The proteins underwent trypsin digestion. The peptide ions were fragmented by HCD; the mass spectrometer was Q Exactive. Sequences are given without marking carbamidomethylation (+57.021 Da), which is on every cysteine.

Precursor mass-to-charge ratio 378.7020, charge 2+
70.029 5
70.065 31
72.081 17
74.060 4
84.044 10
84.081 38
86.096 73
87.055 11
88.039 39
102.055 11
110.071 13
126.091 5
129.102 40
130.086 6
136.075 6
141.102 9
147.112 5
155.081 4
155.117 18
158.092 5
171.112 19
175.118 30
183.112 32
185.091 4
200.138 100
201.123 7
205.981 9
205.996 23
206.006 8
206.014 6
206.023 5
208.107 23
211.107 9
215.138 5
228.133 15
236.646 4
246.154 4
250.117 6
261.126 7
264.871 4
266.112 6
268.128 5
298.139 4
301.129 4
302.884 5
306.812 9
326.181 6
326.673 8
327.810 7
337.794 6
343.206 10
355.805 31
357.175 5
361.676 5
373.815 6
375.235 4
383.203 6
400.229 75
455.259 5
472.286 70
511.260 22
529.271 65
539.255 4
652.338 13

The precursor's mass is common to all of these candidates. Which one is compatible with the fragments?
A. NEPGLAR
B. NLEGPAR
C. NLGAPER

B fits best. Tally of matched b and y ions: 3 for A, 7 for B and 3 for C.

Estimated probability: 99%
Peak annotations: a2 200.138, y4 400.229, immonium L/I 86.096, y5 529.271, immonium P 70.065, y1 175.118, b2 228.133, a1 87.055, immonium E 102.055, y3 343.206, immonium E-H2O 84.044, b2-NH3 211.107, y4-NH3 383.203, y3-NH3 326.181, y1-NH3 158.092, b3 357.175, GP internal 155.081, y2 246.154